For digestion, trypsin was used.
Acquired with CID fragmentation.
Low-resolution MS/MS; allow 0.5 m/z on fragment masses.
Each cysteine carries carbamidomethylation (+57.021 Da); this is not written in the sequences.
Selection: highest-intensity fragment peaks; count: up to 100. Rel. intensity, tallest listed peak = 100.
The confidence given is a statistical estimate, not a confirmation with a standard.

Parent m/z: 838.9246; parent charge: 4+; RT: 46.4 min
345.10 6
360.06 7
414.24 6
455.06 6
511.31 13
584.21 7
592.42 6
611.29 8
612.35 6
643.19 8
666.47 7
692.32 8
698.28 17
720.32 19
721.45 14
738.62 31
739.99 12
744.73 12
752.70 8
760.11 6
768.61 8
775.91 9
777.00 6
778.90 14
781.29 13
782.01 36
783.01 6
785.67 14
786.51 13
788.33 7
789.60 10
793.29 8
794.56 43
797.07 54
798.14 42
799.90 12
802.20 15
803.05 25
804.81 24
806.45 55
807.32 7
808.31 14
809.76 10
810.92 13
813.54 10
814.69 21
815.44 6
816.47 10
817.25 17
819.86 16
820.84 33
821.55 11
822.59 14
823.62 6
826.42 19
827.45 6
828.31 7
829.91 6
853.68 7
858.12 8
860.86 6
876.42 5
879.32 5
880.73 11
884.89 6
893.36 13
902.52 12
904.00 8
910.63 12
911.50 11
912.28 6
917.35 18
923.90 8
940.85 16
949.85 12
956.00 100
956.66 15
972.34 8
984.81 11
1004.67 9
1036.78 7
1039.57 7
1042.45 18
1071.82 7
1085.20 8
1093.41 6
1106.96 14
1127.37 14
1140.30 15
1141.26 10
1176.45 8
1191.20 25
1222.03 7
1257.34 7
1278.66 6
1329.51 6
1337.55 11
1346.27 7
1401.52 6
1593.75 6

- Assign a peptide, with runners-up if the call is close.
  TEEKPEEEPAPEEHKPQSLQELVSHTVVR (confidence 99%)

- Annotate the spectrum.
  360.06: b3, 584.21: y10^2, 611.29: y5, 698.28: y6, 738.62: y19^3, 794.56: y21^3, 797.07: y14^2 or y7, 817.25: b14^2, 860.86: y15^2, 893.36: y8-17, 910.63: y8, 956.00: y25^3, 972.34: b8, 1036.78: b18^2, 1039.57: y9, 1093.41: b19^2, 1106.96: y19^2, 1140.30: b10, 1141.26: b10 13C, 1191.20: y21^2, 1222.03: b21^2, 1278.66: b22^2

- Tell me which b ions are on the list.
  b3, b8, b10, b14, b18, b19, b21 and b22.

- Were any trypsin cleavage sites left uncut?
  None.

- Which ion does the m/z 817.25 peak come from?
  The peak at m/z 817.25 belongs to b14^2, i.e. the first 14 residues (TEEKPEEEPAPEEH), charge 2+.